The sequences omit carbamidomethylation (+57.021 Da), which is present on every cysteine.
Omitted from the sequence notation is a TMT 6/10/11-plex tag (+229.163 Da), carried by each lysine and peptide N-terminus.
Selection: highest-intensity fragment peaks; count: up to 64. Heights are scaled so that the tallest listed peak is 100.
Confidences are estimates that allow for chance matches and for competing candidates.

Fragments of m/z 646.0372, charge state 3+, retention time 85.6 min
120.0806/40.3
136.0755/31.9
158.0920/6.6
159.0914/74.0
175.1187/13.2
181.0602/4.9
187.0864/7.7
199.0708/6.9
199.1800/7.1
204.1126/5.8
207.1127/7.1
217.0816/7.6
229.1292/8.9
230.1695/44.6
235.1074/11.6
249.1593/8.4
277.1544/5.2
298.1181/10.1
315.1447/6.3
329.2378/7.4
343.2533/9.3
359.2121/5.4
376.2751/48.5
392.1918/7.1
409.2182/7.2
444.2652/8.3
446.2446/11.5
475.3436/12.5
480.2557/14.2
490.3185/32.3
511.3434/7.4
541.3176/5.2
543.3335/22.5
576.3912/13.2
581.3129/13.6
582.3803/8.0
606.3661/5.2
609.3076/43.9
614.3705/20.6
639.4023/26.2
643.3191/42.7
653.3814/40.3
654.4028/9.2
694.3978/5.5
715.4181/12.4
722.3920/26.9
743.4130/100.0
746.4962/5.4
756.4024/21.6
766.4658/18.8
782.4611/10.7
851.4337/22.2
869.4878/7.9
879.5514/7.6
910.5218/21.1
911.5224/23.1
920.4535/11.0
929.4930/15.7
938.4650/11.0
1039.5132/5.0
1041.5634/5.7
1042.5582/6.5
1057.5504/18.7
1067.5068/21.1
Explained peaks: [(376.2751, "y1"), (490.3185, "y2"), (653.3814, "y3"), (766.4658, "y4"), (879.5514, "y5"), (329.2378, "b1"), (543.3335, "b3"), (614.3705, "b4"), (743.4130, "b5"), (929.4930, "b6"), (1057.5504, "b7"), (715.4181, "a5"), (136.0755, "imm(Y)"), (159.0914, "imm(W)"), (230.1695, "intact tag")]
Call: VVDAEWQILYNK
Estimated probability: 99%
Other contenders: none in contention
Mods: only the fixed ones; Bond coverage: 10 of 11; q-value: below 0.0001; From protein: T-complex protein 1 subunit eta (CCT7, Q9VHL2); Location: 265-276; Observed mass: 1935.090 Da

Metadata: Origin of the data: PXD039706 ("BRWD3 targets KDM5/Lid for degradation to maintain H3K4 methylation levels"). The sample was obtained from Drosophila melanogaster. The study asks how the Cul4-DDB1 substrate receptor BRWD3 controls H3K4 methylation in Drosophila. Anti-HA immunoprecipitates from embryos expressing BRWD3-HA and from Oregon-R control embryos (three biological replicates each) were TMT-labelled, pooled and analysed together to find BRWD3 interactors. The sample: material: embryos; time: 18-24 h after egg laying; extract: anti-HA immunoprecipitation; mixed conditions: BRWD3-HA IP and Oregon-R control IP, 3 replicates each. The peptides result from digestion with trypsin. The spectra come from Orbitrap Fusion, and fragmentation was by HCD.